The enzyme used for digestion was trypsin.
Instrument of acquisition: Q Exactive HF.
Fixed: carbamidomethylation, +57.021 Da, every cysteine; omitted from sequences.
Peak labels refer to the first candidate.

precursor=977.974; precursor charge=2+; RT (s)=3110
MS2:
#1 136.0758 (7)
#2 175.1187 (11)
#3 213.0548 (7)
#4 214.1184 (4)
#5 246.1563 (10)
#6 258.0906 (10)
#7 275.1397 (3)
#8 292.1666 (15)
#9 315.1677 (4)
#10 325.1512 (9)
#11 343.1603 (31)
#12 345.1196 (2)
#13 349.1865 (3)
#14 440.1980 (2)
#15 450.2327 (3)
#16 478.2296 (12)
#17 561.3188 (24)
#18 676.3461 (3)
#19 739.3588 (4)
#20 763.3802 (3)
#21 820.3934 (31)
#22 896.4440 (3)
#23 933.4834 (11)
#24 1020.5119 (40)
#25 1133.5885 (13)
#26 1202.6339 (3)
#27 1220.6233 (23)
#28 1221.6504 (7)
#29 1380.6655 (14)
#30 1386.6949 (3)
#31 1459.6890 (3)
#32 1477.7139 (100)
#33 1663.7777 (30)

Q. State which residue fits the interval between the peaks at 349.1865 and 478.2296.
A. It works out to 129.0431, which fits glutamate (E) (residue mass 129.0426).

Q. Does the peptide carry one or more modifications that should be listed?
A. Nope.

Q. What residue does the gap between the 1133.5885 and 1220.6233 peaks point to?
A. The distance between the peaks is 87.0348, which fits the residue mass of serine (S), 87.0320.

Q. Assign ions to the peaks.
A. Imm-Y = 136.0758, y1 = 175.1187, PC internal = 258.0906, b2-NH3 = 275.1397, b2 = 292.1666, KGE internal = 315.1677, b3 = 349.1865, a4 = 450.2327, b4 = 478.2296, y4 = 561.3188, y5 = 676.3461, y13++ = 739.3588, y6 = 763.3802, y7 = 820.3934, y16++ = 896.4440, y9 = 1020.5119, y10 = 1133.5885, y11-H2O = 1202.6339, y11 = 1220.6233, y12 = 1380.6655, y13-H2O = 1459.6890, y13 = 1477.7139, y15 = 1663.7777

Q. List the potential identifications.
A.
- YKGEPCSLTVGSDCIIR | very strong, 99%

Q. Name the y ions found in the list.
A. y1, y4, y5, y6, y7, y9, y10, y11, y12, y13, y15 and y16.

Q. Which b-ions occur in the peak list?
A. b2, b3 and b4.